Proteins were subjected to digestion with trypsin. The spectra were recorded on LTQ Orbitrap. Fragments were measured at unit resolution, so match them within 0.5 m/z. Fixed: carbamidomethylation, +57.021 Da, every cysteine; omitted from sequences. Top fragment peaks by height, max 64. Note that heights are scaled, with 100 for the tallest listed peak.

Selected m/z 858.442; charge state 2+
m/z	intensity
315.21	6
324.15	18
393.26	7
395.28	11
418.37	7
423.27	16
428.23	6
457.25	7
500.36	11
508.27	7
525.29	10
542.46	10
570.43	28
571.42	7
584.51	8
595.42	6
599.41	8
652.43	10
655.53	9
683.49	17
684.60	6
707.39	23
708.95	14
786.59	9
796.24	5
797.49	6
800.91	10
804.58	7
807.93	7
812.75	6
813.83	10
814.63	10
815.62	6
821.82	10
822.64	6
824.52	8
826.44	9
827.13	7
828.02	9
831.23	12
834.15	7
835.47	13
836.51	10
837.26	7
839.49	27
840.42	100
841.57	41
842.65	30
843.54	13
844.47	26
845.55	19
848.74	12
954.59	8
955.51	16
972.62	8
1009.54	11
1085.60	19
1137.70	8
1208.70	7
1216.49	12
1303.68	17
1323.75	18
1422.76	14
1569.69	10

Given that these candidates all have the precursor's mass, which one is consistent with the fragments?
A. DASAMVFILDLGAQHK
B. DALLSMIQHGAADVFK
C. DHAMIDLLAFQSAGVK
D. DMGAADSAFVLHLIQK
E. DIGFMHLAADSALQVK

Candidate B: DALLSMIQHGAADVFK. b and y ion matches: 4 for A, 18 for B, 7 for C, 3 for D and 5 for E.

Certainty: 99%
Peaks accounted for: 844.47 y8+; 707.39 y7+; 1085.60 y10+; 1323.75 b13+; 1303.68 y12+; 955.51 y9-NH3+; 1422.76 b14+; 708.95 y13++; 395.28 b4-H2O+; 500.36 b5+; 1009.54 b9+; 652.43 y12++; 1569.69 b15+; 800.91 y15++; 826.44 y8-H2O+; 1137.70 b11+; 954.59 y9-H2O+; 972.62 y9+; 508.27 y4+; 393.26 y3+; 1208.70 b12+